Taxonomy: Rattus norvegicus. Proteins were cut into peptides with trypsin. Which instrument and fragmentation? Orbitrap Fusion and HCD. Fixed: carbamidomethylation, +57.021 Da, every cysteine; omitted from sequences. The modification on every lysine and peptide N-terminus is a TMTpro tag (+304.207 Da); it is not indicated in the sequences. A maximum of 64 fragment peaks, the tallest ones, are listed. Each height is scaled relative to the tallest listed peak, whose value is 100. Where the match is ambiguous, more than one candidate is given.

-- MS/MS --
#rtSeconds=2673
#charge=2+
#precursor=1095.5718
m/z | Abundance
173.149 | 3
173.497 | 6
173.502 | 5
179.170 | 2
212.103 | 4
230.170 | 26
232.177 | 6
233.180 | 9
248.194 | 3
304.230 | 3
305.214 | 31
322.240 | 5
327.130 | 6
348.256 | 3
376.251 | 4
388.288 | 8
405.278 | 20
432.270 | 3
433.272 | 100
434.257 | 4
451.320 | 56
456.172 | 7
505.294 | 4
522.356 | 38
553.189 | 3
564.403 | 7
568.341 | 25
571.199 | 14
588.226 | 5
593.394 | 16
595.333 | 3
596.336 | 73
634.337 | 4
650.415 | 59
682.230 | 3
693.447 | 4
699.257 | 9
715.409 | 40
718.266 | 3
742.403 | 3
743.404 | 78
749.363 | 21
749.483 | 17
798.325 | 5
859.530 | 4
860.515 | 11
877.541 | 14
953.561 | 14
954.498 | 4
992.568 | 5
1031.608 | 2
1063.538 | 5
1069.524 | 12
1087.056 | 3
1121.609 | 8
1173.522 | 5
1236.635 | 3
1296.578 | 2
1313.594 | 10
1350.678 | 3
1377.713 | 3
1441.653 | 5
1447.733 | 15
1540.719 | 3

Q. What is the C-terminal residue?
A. K, that is, lysine.

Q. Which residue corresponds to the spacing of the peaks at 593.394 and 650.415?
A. Gap 57.021: glycine (G), residue mass 57.021.

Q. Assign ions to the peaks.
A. 212.103 -> PN internal, 305.214 -> cleaved tag, 327.130 -> PND internal, 405.278 -> a1, 433.272 -> b1, 451.320 -> y1, 456.172 -> PNDE internal, 522.356 -> y2, 568.341 -> a2, 571.199 -> PNDED internal, 593.394 -> y3, 596.336 -> b2, 650.415 -> y4, 699.257 -> PNDEDQ internal, 715.409 -> a3, 743.404 -> b3, 749.483 -> y5, 860.515 -> y6-NH3, 877.541 -> y6, 954.498 -> b5, 992.568 -> y7, 1069.524 -> b6, 1087.056 -> precursor-NH3++, 1121.609 -> y8, 1236.635 -> y9, 1296.578 -> b8-NH3, 1313.594 -> b8, 1350.678 -> y10, 1441.653 -> b9, 1447.733 -> y11, 1540.719 -> b10

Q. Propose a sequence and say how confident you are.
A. QYFPNDEDQVGAAK
Probability: 99%
Further peaks fit a co-eluting peptide: AEEDPM(ox)EDPYELK (2+, m/z 1095.54): 505.294 -> b2, 564.403 -> y2, 634.337 -> b3, 693.447 -> y3, 749.363 -> b4, 953.561 -> y5